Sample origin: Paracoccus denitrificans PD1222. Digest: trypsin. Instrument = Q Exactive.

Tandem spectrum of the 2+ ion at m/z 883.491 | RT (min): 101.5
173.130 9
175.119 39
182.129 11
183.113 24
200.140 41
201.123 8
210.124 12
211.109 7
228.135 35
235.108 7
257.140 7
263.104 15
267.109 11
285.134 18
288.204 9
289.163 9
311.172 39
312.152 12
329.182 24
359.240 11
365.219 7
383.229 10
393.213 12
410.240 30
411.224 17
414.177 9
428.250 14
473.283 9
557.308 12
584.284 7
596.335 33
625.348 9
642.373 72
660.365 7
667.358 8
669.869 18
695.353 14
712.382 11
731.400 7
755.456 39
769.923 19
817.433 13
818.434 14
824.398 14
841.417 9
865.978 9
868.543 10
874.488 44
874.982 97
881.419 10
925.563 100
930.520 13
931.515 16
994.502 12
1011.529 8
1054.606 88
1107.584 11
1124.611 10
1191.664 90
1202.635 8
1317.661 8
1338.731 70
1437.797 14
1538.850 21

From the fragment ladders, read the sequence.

The precursor appears at m/z 883.491 with charge 2+; its neutral mass is 1764.967 Da.

Beginning at water plus a proton (19.018), read the y ions from the C-terminus:
y1 175.119: +156.101 = R
y2 288.204: +113.085 = L/I
y3 359.240: +71.036 = A
y5 642.373: +283.133 = tentatively P + W, order unknown
y6 755.456: +113.083 = L/I
y7 868.543: +113.087 = L/I
y8 925.563: +57.020 = G
y9 1054.606: +129.043 = E
y10 1191.664: +137.058 = H
y11 1338.731: +147.067 = F
y12 1437.797: +99.066 = V
y13 1538.850: +101.053 = T
End of the y ladder to MH+: 227.12 = tentatively A + R, or L/I + N, or Q + V, order unknown

In the b series, reading runs from the N-terminus and begins at a proton (1.007):
b2 228.135: +227.128 = tentatively A + R, or L/I + N, or Q + V, order unknown
b3 329.182: +101.047 = T
b4 428.250: +99.068 = V
b6 712.382: +284.132 = tentatively F + H, order unknown
b7 841.417: +129.035 = E
b9 1011.529: +170.112 = tentatively A + V, or G + L/I, order unknown
b10 1124.611: +113.082 = L/I

That gives [gap 227.128]TVFHEGLL[gap 283.133]ALR; these steps do not settle the rest. Read L as L or I.

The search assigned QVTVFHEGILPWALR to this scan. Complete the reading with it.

QV accounts for the 227.128 gap (calc. 227.127).
PW accounts for the 283.133 gap (calc. 283.132).
The peptide's calculated mass is 1764.968 Da.

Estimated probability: 0.99
Peaks accounted for:
ion	m/z
y1	175.119
y2	288.204
y3	359.240
y5	642.373
y6	755.456
y7	868.543
y8	925.563
y9	1054.606
y10	1191.664
y10 2+	596.335
y11	1338.731
y11 2+	669.869
y12	1437.797
y13	1538.850
y13 2+	769.923
b2	228.135
b3	329.182
b4	428.250
b6	712.382
b7	841.417
b9	1011.529
b10	1124.611
y5-NH3	625.348
b2-H2O	210.124
b2-NH3	211.109
b3-H2O	311.172
b3-NH3	312.152
b4-H2O	410.240
b4-NH3	411.224
b5-H2O	557.308
b6-NH3	695.353
b7-NH3	824.398
b8-NH3	881.419
b9-NH3	994.502
b10-NH3	1107.584
a2	200.140
precursor-H2O 2+	874.488
precursor-NH3 2+	874.982
int(VT-CO)	173.130
int(VT-H2O)	183.113
int(VT)	201.123
int(FH-CO)	257.140
int(HE)	267.109
int(FH)	285.134
int(FHE)	414.177
Probable second peptide in the scan: FDADDGDVLSAWALGGR, 2+, precursor 882.91. Ions: b2 263.104, y3 289.163, y5 473.283, y8 817.433, y9 930.520